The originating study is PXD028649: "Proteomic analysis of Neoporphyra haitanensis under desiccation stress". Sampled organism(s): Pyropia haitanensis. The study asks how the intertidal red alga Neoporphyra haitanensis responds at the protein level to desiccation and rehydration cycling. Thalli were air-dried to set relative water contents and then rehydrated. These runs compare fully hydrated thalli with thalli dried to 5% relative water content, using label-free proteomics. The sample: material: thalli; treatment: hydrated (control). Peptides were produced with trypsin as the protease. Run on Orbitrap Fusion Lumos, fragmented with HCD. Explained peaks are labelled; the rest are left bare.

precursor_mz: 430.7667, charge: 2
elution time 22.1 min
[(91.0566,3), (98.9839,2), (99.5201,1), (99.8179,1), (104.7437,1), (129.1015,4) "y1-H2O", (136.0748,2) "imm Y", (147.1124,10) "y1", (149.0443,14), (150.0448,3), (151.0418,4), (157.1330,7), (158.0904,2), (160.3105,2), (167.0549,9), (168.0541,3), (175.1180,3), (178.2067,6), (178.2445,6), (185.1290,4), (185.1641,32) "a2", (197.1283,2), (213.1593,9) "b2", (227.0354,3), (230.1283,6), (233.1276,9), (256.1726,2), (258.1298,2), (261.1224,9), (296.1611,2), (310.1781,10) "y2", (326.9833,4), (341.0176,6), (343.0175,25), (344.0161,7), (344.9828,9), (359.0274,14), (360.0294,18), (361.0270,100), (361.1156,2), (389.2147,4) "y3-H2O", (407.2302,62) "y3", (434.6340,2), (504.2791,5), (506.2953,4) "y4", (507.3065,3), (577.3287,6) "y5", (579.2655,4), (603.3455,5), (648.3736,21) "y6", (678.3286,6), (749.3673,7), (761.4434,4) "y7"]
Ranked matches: {"VLAAVPYK": "99%"}
Mods: none; Molecular formula: C42H69N9O10; Explained intensity: 34%; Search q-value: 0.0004; Protein match: Uncharacterized protein (I4F81_010944, A0ACC3CE50); Residues: 291-298; Neutral mass: 859.519 Da